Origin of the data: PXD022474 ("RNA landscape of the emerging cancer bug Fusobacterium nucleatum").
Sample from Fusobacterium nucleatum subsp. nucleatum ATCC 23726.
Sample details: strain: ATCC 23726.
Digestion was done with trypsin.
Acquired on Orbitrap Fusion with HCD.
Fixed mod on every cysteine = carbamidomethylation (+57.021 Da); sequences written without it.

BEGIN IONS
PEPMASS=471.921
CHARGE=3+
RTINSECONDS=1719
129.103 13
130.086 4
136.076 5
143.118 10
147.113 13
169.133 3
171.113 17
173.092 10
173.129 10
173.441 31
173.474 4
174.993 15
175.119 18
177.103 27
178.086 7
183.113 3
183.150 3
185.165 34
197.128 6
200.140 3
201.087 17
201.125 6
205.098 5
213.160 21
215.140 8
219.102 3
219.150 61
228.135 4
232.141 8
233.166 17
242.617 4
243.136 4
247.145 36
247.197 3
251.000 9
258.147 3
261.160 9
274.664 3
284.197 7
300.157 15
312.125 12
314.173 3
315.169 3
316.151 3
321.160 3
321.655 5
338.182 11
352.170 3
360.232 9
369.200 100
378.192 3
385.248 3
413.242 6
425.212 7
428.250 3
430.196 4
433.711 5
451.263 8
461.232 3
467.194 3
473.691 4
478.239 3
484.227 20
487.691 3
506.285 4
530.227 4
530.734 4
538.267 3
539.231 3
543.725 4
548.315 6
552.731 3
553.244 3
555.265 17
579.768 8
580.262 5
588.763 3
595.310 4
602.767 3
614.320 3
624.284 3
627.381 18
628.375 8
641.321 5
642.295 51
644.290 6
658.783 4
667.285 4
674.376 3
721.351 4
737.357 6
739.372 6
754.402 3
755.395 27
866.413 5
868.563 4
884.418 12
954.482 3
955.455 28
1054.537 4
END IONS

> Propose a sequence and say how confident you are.
#1 VFIVAEISAN[+0.9840]HGR | near certain

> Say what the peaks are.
{"int. VA-CO": 143.118, "int. VA": 171.113, "int. AE-CO": 173.092, "int. IS-CO": 173.129, "y1": 175.119, "int. IS-H2O": 183.113, "int. IV-CO": 185.165, "int. AE": 201.087, "int. IS": 201.125, "int. IV": 213.160, "int. EI-CO": 215.140, "a2": 219.150, "y2": 232.141, "int. FI-CO": 233.166, "y4^2": 242.617, "int. EI": 243.136, "b2": 247.145, "int. FI": 261.160, "int. IVA": 284.197, "int. VAE": 300.157, "int. AEI": 314.173, "y6^2": 321.655, "y3-NH3": 352.170, "b3": 360.232, "y3": 369.200, "y7^2": 378.192, "int. IVAE": 413.242, "y8-H2O^2": 433.711, "y4-NH3": 467.194, "y9^2": 478.239, "y4": 484.227, "y5": 555.265, "y6-H2O": 624.284, "y6": 642.295, "y8-H2O": 866.413, "y8": 884.418, "y9": 955.455, "y10": 1054.537}